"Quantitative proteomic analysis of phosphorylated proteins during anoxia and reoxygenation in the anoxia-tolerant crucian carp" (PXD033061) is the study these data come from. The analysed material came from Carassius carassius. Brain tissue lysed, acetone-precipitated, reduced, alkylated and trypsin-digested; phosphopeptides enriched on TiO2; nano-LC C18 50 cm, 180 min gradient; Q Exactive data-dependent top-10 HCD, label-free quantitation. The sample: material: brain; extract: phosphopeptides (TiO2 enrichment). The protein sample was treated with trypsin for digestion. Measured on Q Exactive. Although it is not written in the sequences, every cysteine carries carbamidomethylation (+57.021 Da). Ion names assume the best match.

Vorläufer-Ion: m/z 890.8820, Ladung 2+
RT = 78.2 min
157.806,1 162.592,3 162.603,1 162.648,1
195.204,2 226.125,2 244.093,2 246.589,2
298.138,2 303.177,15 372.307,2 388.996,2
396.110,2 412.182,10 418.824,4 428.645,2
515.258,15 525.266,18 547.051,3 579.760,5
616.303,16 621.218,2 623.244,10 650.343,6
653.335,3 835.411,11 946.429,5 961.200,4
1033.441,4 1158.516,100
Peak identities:
303.177: y(2)
515.258: y(4)
616.303: y(5)
946.429: y(8)
1158.516: y(10)
579.760: y(10)^2+
396.110: b(3)
623.244: b(5)
298.138: b(3)-H3PO4
412.182: b(4)-H3PO4
525.266: b(5)-H3PO4
244.093: int(EN)
First choice: S[Phospho]VENLPDCGITPDQR, very high, 99%
Theoretical neutral mass: 1779.7499 Da; Intensity explained: 78%; Bond coverage: 6 of 14; Measured neutral mass: 1779.749 Da; Residues the ladder does not order: S1-E3, N4-L5, P6-D7, C8-I10, P12-D13, Q14-R15